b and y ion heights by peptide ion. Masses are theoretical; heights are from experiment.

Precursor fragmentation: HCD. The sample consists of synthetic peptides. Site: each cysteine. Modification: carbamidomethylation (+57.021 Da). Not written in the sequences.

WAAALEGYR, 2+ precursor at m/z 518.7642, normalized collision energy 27
175.1190,3[y1]  258.1237,53[b2]  319.1689,2[y5++]  329.1608,24[b3]  338.1823,1[y2]
395.2037,20[y3]  400.1979,6[b4]  513.2820,2[b5]  524.2463,20[y4]  637.3304,26[y5]
708.3675,38[y6]  779.4046,100[y7]  850.4418,40[y8]

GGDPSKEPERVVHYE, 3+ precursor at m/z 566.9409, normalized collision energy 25
115.0502,4[b2]  148.0604,44[y1]  230.0771,12[b3]  311.1237,45[y2]  401.7140,3[y6++]
448.1827,5[y3]  514.7616,28[y8++]  542.2569,1[b6]  576.7858,3[b11++]  579.2829,5[y9++]
626.3200,10[b12++]  643.3304,4[y10++]  671.2995,9[b7]  686.8464,10[y11++]  694.8495,100[b13++]
735.3728,29[y12++]  776.3812,4[b14++]  792.8863,3[y13++]

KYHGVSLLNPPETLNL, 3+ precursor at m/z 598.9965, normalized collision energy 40
132.1019,89[y1]  246.1448,33[y2]  292.1656,7[b2]  393.2189,18[b7++]  429.2245,23[b3]
449.7609,18[b8++]  506.7823,40[b9++]  555.3087,26[b10++]  585.3143,33[b5]  668.3564,13[b12++]
672.3464,20[b6]  718.8802,8[b13++]  783.4247,16[y7]  785.4304,44[b7]  898.5145,42[b8]
1012.5574,100[b9]  1109.6102,7[b10]

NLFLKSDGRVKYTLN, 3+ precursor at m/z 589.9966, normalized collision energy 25
133.0608,45[y1]  228.1343,36[b2]  375.2027,18[b3]  475.7745,100[y8++]  576.8040,18[y10++]
640.8515,27[y11++]  697.3936,45[y12++]  761.9225,18[b13++]  770.9277,100[y13++]  818.4407,73[b7]

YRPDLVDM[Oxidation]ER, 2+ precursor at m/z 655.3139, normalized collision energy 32
175.1190,44[y1]  304.1616,8[y2]  320.1717,74[b2]  451.1969,43[y3]  495.7317,18[y8++]
503.7368,1[b8++]  532.2514,92[b4]  566.2239,4[y4]  573.7822,7[y9++]  645.3355,13[b5]
665.2923,7[y5]  744.4039,18[b6]  778.3763,43[y6]  859.4308,100[b7]  893.4033,26[y7]
990.4561,63[y8]  1006.4662,7[b8]  1135.5088,11[b9]

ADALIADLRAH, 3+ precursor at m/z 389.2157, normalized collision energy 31
156.0768,13[y1]  187.0713,55[b2]  227.1139,5[y2]  248.6532,25[y4++]  258.1085,18[b3]
306.1666,4[y5++]  341.6852,19[y6++]  371.1925,3[b4]  383.2150,7[y3]  398.2272,24[y7++]
454.7693,4[y8++]  496.2990,72[y4]  611.3260,46[y5]  682.3631,100[y6]  795.4471,39[y7]
908.5312,3[y8]

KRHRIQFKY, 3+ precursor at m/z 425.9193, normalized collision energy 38
182.0812,100[y1]  285.2033,18[b2]  289.6853,25[b4++]  293.1552,7[y4++]  310.1761,14[y2]
346.2274,23[b5++]  410.2567,80[b6++]  483.7909,45[b7++]  547.8383,89[b8++]